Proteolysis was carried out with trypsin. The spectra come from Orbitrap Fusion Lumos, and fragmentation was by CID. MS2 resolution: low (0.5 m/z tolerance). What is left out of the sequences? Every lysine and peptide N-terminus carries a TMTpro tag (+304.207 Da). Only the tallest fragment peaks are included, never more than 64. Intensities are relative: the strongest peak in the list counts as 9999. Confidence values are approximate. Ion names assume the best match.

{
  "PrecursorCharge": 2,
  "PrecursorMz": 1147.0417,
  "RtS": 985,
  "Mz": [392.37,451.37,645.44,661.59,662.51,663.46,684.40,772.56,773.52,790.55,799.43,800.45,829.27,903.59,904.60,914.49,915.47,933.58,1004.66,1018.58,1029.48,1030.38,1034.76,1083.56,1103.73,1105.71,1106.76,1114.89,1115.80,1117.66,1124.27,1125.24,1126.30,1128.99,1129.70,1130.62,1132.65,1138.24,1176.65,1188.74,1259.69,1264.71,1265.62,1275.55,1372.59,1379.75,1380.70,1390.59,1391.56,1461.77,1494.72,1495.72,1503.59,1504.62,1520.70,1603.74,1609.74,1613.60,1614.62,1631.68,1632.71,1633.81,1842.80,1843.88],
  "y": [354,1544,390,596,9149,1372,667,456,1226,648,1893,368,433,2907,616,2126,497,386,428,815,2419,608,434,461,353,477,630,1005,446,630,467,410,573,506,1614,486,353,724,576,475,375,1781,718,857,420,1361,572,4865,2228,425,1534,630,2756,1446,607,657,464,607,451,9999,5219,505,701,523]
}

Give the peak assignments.
b1+ at 392.37, y1+ at 451.37, y3-NH3+ at 645.44, y3+ at 662.51, y3+ iso1 at 663.46, b3+ at 684.40, y4-H2O+ at 772.56, y4-NH3+ at 773.52, y4+ at 790.55, b4+ at 799.43, b4+ iso1 at 800.45, y5+ at 903.59, y5+ iso1 at 904.60, b5+ at 914.49, b5+ iso1 at 915.47, y6+ at 1018.58, b6+ at 1029.48, b6+ iso1 at 1030.38, y7-NH3+ at 1132.65, prec-H2O++ at 1138.24, y8+ at 1264.71, y8+ iso1 at 1265.62, b8+ at 1275.55, b9-H2O+ at 1372.59, y9+ at 1379.75, y9+ iso1 at 1380.70, b9+ at 1390.59, b9+ iso1 at 1391.56, y10+ at 1494.72, y10+ iso1 at 1495.72, b10+ at 1503.59, b10+ iso1 at 1504.62, a11+ at 1603.74, y11+ at 1609.74, b11+ at 1631.68, b11+ iso1 at 1632.71, b13+ at 1842.80, b13+ iso1 at 1843.88

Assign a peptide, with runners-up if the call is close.
SYEDDDDMDLQPNK
Probability correct: 99%
Next best: none found

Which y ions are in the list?
y1, y3, y4, y5, y6, y8, y9, y10 and y11.

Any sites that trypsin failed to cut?
None were missed.

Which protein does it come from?
Mini-chromosome maintenance complex-binding protein (MCMBP, Q9BTE3), residues 167 to 180.

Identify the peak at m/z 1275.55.
The peak at m/z 1275.55 belongs to b8+, i.e. the first 8 residues (SYEDDDDM), charge 1+.